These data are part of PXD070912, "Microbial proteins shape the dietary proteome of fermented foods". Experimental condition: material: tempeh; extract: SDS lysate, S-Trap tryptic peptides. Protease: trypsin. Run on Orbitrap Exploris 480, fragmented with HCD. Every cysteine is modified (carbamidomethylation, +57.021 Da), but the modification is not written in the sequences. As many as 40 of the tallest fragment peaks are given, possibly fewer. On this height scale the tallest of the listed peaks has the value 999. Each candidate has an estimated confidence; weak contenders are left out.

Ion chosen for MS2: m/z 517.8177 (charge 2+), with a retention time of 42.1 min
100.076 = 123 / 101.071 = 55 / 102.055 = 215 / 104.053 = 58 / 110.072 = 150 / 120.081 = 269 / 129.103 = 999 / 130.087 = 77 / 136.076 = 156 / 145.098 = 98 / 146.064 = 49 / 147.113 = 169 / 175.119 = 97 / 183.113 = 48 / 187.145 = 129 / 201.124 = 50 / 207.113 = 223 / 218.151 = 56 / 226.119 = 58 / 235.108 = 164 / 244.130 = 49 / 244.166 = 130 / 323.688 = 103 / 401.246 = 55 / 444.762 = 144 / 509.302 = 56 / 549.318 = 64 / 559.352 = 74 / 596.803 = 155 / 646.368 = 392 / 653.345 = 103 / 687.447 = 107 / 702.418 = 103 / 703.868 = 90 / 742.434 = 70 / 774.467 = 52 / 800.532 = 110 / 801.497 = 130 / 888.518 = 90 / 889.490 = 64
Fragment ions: 147.113 -> y1 +K; 244.166 -> y2 +P; 559.352 -> y5 +TIT; 687.447 -> y6 +K; 800.532 -> y7 +L; 235.108 -> b2 +AY; 888.518 -> b8; 444.762 -> b8 2+; 129.103 -> y1-H2O; 130.087 -> y1-NH3; 207.113 -> a2; 509.302 -> prec-NH3 2+; 136.076 -> imm. Y
Top hit: AYLKTITPK
Posterior probability: 98%
Also possible: -
Monoisotopic mass: 1033.6172 Da
Precursor mass error: +3.5 ppm
Intensity explained: 46%
Backbone bonds with an ion: 5 of 8